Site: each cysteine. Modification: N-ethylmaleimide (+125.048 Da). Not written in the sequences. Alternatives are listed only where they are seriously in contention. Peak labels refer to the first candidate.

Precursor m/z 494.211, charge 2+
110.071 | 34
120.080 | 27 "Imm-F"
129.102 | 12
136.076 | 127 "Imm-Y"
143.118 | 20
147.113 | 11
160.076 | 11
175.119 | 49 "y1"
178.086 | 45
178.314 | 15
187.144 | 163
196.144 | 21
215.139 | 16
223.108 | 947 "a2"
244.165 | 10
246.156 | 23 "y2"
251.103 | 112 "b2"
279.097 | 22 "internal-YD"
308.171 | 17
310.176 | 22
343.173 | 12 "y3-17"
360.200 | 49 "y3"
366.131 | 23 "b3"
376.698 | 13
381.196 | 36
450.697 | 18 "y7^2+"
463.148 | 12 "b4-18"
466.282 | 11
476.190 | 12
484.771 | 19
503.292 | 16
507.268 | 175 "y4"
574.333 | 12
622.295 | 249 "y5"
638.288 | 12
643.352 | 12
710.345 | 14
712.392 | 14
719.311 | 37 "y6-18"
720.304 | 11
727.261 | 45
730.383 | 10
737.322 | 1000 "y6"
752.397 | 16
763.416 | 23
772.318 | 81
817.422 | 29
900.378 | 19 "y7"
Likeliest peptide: SYDDFNAR
Estimated probability: 99%
Lower-ranked matches: none
Explained intensity: 79%
Backbone bonds with an ion: 7 of 7
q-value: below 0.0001
Neutral mass: 986.407 Da
Order taken from the database: none

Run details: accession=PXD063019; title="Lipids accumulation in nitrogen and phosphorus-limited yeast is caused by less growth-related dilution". The study's record names Yarrowia lipolytica and Rhodotorula toruloides. Conditions of this sample: strain: IFO0880; material: cells; method: label-free data-dependent acquisition, Orbitrap Fusion Lumos. The peptides come from proteins digested with trypsin. Fragmented using HCD.